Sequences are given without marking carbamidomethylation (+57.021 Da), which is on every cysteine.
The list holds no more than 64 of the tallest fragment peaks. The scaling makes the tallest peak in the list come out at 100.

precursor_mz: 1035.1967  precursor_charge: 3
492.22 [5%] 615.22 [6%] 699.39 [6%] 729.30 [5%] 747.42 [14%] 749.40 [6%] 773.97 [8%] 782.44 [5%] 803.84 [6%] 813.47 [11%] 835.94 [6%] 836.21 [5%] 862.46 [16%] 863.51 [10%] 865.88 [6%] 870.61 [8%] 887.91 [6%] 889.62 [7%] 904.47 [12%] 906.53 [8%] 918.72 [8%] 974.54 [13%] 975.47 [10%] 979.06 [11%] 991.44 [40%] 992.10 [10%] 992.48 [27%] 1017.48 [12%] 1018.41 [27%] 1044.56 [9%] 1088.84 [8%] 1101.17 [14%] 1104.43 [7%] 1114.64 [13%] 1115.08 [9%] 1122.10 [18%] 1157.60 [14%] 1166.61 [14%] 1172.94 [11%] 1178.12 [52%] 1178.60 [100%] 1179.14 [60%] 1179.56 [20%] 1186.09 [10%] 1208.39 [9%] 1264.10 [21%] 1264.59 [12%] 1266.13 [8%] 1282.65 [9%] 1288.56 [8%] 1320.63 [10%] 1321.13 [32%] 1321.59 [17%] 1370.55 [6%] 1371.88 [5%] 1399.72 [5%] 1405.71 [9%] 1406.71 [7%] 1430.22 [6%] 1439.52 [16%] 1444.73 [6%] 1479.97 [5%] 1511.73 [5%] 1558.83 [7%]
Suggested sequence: FADWSALLLDQAILAEGGQLEDPASFVAR, probability 0.90
PTMs: none
Monoisotopic mass: 3102.5662 Da
Backbone bonds with an ion: 9 of 28
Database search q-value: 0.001
Source protein: Chaperone protein HtpG (htpG, A0A1E7YLV1)
Residues: 590-618
Protein's organism: Acidithiobacillus caldus
Measured neutral mass: 3102.568 Da
Order taken from the database: F1-L7, D10-I13, A15-L20, P23-V27, A28-R29
Assignments: {"747.42": "y7", "862.46": "y8", "991.44": "y9", "773.97": "y15(2+)", "1157.60": "y22(2+)", "904.47": "b8", "1017.48": "b9", "1444.73": "b13", "1178.60": "b22(2+)", "1430.22": "b27(2+)", "974.54": "y9-NH3", "1114.64": "b10-H2O", "870.61": "b16-H2O(2+)", "863.51": "y8 M+1", "975.47": "y9-NH3 M+1"}

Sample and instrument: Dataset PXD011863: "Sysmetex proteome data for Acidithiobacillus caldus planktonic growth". Taxon: Acidithiobacillus caldus. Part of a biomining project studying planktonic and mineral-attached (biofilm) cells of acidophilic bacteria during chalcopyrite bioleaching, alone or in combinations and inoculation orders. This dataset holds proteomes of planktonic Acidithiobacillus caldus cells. Sample conditions: material: planktonic cells. Proteins were proteolysed with trypsin. The mass spectrometer used for acquisition was LTQ Orbitrap Elite. Fragment tolerance: 0.5 m/z.